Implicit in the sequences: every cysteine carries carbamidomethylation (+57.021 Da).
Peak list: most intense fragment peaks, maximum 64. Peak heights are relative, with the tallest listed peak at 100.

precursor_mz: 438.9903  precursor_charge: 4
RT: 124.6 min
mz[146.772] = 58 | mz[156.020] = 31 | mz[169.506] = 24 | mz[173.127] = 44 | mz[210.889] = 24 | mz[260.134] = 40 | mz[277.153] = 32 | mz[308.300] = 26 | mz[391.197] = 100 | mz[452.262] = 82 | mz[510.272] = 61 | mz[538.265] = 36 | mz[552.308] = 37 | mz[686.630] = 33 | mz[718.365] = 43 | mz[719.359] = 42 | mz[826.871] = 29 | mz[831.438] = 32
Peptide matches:
- YLNFLASLLEHPHAK: 0.90
PTMs: none; Chemical formula: C83H125N21O21; Calculated mass: 1751.9359 Da; Error: -2.2 ppm; Intensity explained: 50%; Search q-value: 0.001; Observed mass: 1751.932 Da
Peak labels:
- 391.197: b3
- 452.262: y4
- 510.272: a4
- 718.365: y6
- 538.265: b4
- 831.438: y7
- 277.153: b2

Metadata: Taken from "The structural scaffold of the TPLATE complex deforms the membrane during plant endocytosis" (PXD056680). Material from Arabidopsis thaliana was analysed. Purified TPLATE complex crosslinked with DSSO in solution, reduced, alkylated, Trypsin/LysC digested; nanoLC on 50 cm μPAC C18 column, Orbitrap Fusion Lumos data-dependent acquisition with stepped HCD. Enzyme used for proteolysis: trypsin.